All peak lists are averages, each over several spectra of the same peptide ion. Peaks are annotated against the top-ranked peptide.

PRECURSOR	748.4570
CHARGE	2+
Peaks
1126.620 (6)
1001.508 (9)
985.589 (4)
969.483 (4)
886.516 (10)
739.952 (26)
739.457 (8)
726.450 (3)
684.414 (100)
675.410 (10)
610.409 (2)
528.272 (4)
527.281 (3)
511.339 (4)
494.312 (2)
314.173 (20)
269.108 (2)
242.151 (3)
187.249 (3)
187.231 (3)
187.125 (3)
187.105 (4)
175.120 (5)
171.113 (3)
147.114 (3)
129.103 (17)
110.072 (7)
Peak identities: 147.11: y1, 675.41: y6, 886.52: y9, 985.59: y10, 171.11: b2, 242.15: b3, 511.34: b5, 610.41: b6, 129.10: y1-H2O, 494.31: b5-NH3, 739.46: precursor-H2O++, 739.95: precursor-NH3++
Peptide call: VAALRVPGGASLTRK
ID confidence: 0.90
Modified residues: none; Molecular formula: C65H118N22O18; Share of listed intensity explained: 35%; Cleavages seen: 6 of 14; Organism: Escherichia coli

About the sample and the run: This sample is of Escherichia coli origin. Fragmentation was carried out by HCD.